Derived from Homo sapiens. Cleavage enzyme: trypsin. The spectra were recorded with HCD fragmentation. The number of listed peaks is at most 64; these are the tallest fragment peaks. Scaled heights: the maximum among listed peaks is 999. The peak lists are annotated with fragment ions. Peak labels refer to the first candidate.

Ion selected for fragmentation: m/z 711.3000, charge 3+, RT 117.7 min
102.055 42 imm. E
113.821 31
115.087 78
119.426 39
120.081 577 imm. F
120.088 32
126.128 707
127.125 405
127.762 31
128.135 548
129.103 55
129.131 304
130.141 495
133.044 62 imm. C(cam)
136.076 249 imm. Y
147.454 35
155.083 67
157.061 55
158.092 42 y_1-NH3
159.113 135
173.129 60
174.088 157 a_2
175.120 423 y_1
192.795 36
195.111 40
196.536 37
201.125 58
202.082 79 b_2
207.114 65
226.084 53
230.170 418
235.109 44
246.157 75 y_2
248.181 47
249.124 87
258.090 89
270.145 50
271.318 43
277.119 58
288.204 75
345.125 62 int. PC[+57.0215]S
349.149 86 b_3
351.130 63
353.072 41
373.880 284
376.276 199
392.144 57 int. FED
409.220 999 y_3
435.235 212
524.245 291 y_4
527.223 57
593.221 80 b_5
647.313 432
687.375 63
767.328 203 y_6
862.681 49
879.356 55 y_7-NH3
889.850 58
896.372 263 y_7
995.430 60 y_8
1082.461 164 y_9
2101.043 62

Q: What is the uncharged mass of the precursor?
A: 2130.878 Da, i.e. (m/z − 1.00728) × 3.

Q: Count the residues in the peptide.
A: Its length is 18 residues.

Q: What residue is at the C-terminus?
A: Arginine [R].

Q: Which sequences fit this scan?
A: NSFEDPC[+57.0215]SLSVENEN[+0.9840]YAR - 0.99

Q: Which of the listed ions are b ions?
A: b2, b3 and b5.

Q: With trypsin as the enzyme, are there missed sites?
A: None were missed.

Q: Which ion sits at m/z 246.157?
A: The peak at m/z 246.157 is the ion y_2, which here means the last 2 residues (AR), charge 1+.

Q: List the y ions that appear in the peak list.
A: y1, y2, y3, y4, y6, y7, y8 and y9.